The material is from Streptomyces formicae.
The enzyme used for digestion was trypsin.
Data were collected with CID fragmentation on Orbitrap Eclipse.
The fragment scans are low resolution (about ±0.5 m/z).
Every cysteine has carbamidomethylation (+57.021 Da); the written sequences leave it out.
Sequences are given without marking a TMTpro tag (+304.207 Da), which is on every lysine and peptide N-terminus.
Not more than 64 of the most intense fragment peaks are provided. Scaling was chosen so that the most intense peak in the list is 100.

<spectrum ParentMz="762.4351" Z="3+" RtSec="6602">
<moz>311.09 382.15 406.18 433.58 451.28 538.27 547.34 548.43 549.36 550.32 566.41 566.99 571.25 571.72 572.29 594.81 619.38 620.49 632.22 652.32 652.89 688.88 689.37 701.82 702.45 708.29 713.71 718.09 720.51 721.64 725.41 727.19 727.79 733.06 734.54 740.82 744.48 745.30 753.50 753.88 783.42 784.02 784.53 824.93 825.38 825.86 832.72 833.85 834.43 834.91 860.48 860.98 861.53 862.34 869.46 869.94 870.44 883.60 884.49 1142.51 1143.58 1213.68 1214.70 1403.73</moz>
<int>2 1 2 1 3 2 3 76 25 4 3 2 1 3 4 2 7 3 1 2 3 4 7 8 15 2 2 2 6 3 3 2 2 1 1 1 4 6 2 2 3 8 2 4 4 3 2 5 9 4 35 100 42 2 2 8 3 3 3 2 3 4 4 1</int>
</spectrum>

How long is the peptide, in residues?
It has 16 residues.

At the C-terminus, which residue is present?
Lysine, symbol K.

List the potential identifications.
* TVVEVGGEIDVYTAPK (high)

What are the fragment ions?
  451.28 y_1
  538.27 b_8++
  548.43 y_2
  549.36 y_2 13C
  594.81 b_9++
  619.38 y_3
  620.49 y_3 13C
  652.32 b_10++
  701.82 b_11++
  720.51 y_4
  721.64 y_4 13C
  783.42 b_12++
  824.93 b_13-H2O++
  834.43 b_13++
  860.48 b_14-H2O++
  861.53 a_6
  869.94 b_14++
  883.60 y_5